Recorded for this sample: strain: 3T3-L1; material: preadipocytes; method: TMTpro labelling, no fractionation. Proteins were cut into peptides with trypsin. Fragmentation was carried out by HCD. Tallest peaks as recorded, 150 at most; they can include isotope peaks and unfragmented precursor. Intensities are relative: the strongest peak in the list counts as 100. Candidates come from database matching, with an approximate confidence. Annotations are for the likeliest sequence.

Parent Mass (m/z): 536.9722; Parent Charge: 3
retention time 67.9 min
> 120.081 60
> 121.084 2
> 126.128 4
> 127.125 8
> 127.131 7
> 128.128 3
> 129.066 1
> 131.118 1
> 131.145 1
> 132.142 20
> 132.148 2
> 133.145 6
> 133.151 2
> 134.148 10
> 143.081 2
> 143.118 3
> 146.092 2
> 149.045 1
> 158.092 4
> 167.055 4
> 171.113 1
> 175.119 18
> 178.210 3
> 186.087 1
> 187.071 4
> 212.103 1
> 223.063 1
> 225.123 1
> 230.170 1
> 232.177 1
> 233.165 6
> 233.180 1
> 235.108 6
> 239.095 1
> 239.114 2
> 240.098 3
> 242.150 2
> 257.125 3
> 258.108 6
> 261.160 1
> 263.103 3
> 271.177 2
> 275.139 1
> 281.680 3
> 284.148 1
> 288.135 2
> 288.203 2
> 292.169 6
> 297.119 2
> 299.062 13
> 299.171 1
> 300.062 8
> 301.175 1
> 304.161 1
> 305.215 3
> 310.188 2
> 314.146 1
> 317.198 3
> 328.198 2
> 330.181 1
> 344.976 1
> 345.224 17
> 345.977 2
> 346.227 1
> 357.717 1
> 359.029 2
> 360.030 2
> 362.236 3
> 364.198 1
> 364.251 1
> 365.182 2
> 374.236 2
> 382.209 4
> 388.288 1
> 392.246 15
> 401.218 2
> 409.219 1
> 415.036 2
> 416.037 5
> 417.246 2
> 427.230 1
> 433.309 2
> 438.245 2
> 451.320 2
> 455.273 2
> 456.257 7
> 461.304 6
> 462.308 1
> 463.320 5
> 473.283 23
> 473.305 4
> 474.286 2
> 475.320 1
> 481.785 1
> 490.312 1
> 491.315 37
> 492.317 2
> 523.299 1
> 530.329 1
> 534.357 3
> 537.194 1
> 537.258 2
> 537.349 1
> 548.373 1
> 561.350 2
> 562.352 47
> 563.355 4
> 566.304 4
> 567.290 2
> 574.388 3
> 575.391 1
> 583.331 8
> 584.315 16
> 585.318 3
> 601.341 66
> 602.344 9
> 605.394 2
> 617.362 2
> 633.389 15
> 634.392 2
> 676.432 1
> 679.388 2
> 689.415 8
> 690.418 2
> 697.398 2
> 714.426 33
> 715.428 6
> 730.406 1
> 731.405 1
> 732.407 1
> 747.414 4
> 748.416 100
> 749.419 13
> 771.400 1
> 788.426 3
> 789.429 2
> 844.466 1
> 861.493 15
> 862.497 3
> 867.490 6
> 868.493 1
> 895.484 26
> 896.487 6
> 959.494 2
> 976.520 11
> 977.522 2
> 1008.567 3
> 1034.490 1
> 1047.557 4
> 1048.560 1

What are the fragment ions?
175.119 (y1 +R); 288.203 (y2 +I); 345.224 (y3 +G); 473.283 (y4 +Q); 601.341 (y5 +Q); 301.175 (y5^2); 714.426 (y6 +I); 357.717 (y6^2); 861.493 (y7 +F); 976.520 (y8 +D); 1047.557 (y9 +A); 392.246 (b1 +[+304.2071]-S); 491.315 (b2 +V); 562.352 (b3 +A); 633.389 (b4 +A); 748.416 (b5 +D); 895.484 (b6 +F); 1008.567 (b7 +I); 158.092 (y1-NH3); 271.177 (y2-NH3); 328.198 (y3-NH3); 455.273 (y4-H2O); 456.257 (y4-NH3); 584.315 (y5-NH3); 697.398 (y6-NH3); 844.466 (y7-NH3); 959.494 (y8-NH3); 473.305 (b2-H2O); 730.406 (b5-H2O); 364.251 (a1); 463.320 (a2); 534.357 (a3); 605.394 (a4); 867.490 (a6); 143.081 (AA internal); 143.118 (VA-CO internal); 171.113 (VA internal); 186.087 (QG internal); 187.071 (AD internal); 233.165 (FI-CO internal); 235.108 (DF-CO internal); 242.150 (IQ internal); 257.125 (QQ internal); 258.108 (AAD internal); 261.160 (FI internal); 263.103 (DF internal); 299.171 (QGI internal); 314.146 (QQG internal); 427.230 (IQQG internal); 120.081 (imm F); 305.215 (tag ion); 126.128 (tag reporter); 127.125 (tag reporter); 127.131 (tag reporter); 128.128 (tag reporter); 131.145 (tag reporter); 132.142 (tag reporter); 132.148 (tag reporter); 133.145 (tag reporter); 133.151 (tag reporter); 134.148 (tag reporter); 121.084 (imm F isotope); 346.227 (y3 isotope); 474.286 (y4 isotope); 492.317 (b2 isotope); 563.355 (b3 isotope); 585.318 (y5-NH3 isotope); 602.344 (y5 isotope); 634.392 (b4 isotope); 715.428 (y6 isotope); 749.419 (b5 isotope); 862.497 (y7 isotope); 868.493 (a6 isotope); 896.487 (b6 isotope); 977.522 (y8 isotope); 1048.560 (y9 isotope)

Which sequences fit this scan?
[+304.2071]-SVAADFIQQGIR
Chance of being right: 0.99

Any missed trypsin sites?
No.

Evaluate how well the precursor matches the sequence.
We calculate m/z 536.9725, so the error is -0.5 ppm.

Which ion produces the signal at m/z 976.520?
The m/z 976.520 peak is y8, meaning the last 8 residues (DFIQQGIR), charge 1+.

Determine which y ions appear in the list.
y1, y2, y3, y4, y5, y6, y7, y8 and y9.